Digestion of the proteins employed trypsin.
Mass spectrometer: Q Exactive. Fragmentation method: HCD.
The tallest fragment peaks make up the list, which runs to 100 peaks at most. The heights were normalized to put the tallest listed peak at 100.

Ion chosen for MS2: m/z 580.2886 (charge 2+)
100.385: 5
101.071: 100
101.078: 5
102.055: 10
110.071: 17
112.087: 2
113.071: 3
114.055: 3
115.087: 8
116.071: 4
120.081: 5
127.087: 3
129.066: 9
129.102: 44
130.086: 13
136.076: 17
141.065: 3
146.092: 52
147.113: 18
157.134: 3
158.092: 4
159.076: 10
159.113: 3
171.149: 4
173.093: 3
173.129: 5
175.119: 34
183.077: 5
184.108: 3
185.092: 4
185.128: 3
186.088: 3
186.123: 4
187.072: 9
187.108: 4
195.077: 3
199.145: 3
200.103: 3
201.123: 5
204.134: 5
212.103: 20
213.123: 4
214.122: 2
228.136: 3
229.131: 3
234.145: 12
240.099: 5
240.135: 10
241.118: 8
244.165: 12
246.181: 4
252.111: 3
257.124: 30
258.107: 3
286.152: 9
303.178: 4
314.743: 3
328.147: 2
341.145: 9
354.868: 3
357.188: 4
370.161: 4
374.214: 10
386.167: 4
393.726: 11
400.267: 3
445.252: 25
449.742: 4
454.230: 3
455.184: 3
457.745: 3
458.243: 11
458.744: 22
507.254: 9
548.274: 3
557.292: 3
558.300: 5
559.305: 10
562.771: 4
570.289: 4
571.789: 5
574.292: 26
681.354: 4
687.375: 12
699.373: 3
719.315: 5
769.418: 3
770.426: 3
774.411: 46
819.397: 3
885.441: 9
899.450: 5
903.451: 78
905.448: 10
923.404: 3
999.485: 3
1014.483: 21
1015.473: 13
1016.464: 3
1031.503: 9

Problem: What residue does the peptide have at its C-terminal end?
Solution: Arginine, symbol R.

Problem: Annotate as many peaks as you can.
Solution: 101.071 is a1, 102.055 is imm(E), 112.087 is imm(R-NH3), 129.066 is b1, 158.092 is y1-NH3, 173.129 is SL-CO internal, 175.119 is y1, 200.103 is AQ internal, 201.123 is SL internal, 229.131 is a2, 240.099 is b2-NH3, 257.124 is b2, 258.107 is QE internal, 286.152 is y2-NH3, 303.178 is y2, 357.188 is y3-NH3, 374.214 is y3, 386.167 is b3, 445.252 is y4, 455.184 is b4-H2O, 507.254 is y9-H2O++, 574.292 is y5, 687.375 is y6, 774.411 is y7, 885.441 is y8-H2O, 903.451 is y8, 1014.483 is y9-NH3, 1031.503 is y9

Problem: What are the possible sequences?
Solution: (cam)-AQESLEAAQR
Estimated confidence: probable, 85%
Lower-ranked matches: something unlisted (outside chance, 15%)

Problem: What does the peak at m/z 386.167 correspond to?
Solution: You are looking at b3 at m/z 386.167, which corresponds to the first 3 residues (AQE), charge 1+.

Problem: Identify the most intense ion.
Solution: m/z 101.071 = a1; the first residue (A), charge 1+, minus CO.